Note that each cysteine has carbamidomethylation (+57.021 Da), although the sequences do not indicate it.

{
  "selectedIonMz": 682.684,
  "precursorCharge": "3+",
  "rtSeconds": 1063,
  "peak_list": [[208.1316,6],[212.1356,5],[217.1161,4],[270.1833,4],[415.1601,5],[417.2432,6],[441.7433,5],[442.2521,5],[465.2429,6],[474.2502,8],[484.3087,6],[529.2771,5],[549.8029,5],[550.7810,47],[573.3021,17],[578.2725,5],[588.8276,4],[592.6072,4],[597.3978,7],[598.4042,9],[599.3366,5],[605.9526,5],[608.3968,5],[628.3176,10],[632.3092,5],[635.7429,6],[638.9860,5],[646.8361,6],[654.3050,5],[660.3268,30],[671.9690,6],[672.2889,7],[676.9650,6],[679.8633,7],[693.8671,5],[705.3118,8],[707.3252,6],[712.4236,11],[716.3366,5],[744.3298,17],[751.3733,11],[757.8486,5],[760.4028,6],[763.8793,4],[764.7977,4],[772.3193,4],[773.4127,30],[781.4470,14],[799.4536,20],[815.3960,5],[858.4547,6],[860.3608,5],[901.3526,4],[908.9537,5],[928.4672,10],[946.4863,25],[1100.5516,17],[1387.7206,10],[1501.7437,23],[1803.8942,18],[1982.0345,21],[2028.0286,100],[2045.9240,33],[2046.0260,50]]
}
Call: LKIELDSM[Oxidation]PTEIDQIER - firm, 99%
Chemical formula: C87H148N22O32S
Intensity explained: 43%
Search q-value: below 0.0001
From protein: Chaperone protein ClpB (clpB, B2UQD4)
Labelled peaks:
| m/z | ion |
|---|---|
| 417.2432 | y3 |
| 484.3087 | b4 |
| 550.7810 | y9 2+ |
| 597.3978 | b5 |
| 628.3176 | b11-H2O 2+ |
| 660.3268 | y5 |
| 693.8671 | b12 2+ |
| 712.4236 | b6 |
| 751.3733 | b13 2+ |
| 773.4127 | y6 |
| 781.4470 | b7-H2O |
| 799.4536 | b7 |
| 815.3960 | b14 2+ |
| 928.4672 | b8-H2O |
| 946.4863 | b8 |
| 1100.5516 | y9 |
| 1501.7437 | b13 |
| 2046.0260 | precursor |

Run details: Source organism: Akkermansia muciniphila ATCC BAA-835. Proteins were subjected to digestion with trypsin. Spectra from timsTOF Pro.